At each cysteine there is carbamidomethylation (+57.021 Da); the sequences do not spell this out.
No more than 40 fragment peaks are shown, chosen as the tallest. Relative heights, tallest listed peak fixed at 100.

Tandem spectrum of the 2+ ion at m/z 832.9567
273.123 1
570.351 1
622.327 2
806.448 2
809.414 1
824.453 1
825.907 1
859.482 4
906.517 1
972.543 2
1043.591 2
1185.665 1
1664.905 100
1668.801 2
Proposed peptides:
1. GNTVLHALVAIADNTR | 90%
Mods: none | Theoretical neutral mass: 1663.9006 Da | Precursor mass error: -1.0 ppm | Intensity explained: 89% | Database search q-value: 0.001 | Order taken from the database: G1-T3, V4-H6, V9-R16
Ion assignments:
y9 972.543
y10 +A 1043.591
b3 +GNT 273.123
b6 +VLH 622.327
b8 +AL 806.448
precursor 1664.905

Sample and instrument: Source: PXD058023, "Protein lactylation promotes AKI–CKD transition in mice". The material is from Mus musculus. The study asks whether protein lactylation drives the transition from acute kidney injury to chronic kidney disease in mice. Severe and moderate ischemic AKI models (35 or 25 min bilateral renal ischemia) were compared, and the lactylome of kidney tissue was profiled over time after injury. Sample details: material: kidney. The protease used was trypsin. Instrument for these spectra: timsTOF Pro. Fragment m/z values are singly charged equivalents where a charge could be assigned, and as recorded otherwise.